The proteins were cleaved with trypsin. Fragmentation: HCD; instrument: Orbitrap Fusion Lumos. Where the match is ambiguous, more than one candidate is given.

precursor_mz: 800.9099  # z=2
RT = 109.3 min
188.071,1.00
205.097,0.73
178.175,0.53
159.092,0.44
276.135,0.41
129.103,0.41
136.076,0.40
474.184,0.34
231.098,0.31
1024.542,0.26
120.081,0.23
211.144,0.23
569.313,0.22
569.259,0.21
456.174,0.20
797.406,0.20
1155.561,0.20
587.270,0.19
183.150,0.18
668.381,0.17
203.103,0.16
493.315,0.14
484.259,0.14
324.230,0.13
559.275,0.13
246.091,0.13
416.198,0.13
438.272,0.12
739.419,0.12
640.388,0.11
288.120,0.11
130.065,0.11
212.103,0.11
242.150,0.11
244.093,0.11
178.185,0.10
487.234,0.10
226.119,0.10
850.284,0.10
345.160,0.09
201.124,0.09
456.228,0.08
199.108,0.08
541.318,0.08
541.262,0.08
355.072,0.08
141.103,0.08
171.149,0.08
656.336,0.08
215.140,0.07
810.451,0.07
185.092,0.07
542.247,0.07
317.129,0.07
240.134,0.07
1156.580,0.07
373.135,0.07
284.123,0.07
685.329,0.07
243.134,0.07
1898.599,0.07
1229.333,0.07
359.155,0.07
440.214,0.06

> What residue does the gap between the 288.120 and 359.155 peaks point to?
gap=71.035; residue=alanine (A); residue mass=71.037

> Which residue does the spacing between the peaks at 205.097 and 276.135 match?
For a gap of 71.038, the match is alanine (A), with residue mass 71.037.

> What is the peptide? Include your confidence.
TEGADIPIIGGMVAAW [firm, 99%]

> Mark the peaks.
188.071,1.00 [?]
205.097,0.73 [y1]
178.175,0.53 [?]
159.092,0.44 [imm W]
276.135,0.41 [y2]
129.103,0.41 [?]
136.076,0.40 [?]
474.184,0.34 [b5]
231.098,0.31 [b2]
1024.542,0.26 [b11]
120.081,0.23 [?]
211.144,0.23 [?]
569.313,0.22 [internal-PIIGGM]
569.259,0.21 [b6-H2O]
456.174,0.20 [b5-H2O]
797.406,0.20 [b8]
1155.561,0.20 [?]
587.270,0.19 [b6]
183.150,0.18 [?]
668.381,0.17 [?]
203.103,0.16 [a2]
493.315,0.14 [?]
484.259,0.14 [?]
324.230,0.13 [internal-IPI]
559.275,0.13 [a6]
246.091,0.13 [internal-GGM]
416.198,0.13 [?]
438.272,0.12 [internal-PIIGG]
739.419,0.12 [?]
640.388,0.11 [?]
288.120,0.11 [b3]
130.065,0.11 [?]
212.103,0.11 [?]
242.150,0.11 [internal-VAA]
244.093,0.11 [internal-GAD]
178.185,0.10 [?]
487.234,0.10 [?]
226.119,0.10 [?]
850.284,0.10 [?]
345.160,0.09 [internal-GGMV]
201.124,0.09 [?]
456.228,0.08 [?]
199.108,0.08 [?]
541.318,0.08 [?]
541.262,0.08 [?]
355.072,0.08 [?]
141.103,0.08 [?]
171.149,0.08 [?]
656.336,0.08 [?]
215.140,0.07 [?]
810.451,0.07 [?]
185.092,0.07 [?]
542.247,0.07 [?]
317.129,0.07 [?]
240.134,0.07 [?]
1156.580,0.07 [?]
373.135,0.07 [internal-EGAD]
284.123,0.07 [?]
685.329,0.07 [?]
243.134,0.07 [?]
1898.599,0.07 [?]
1229.333,0.07 [?]
359.155,0.07 [b4]
440.214,0.06 [?]

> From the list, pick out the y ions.
y1 and y2.

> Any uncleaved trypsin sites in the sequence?
Zero.

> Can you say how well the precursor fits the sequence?
+5.3 ppm, based on a calculated m/z of 800.9056.

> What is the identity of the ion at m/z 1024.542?
The identity of the m/z 1024.542 peak is b11: the first 11 residues (TEGADIPIIGG), charge 1+.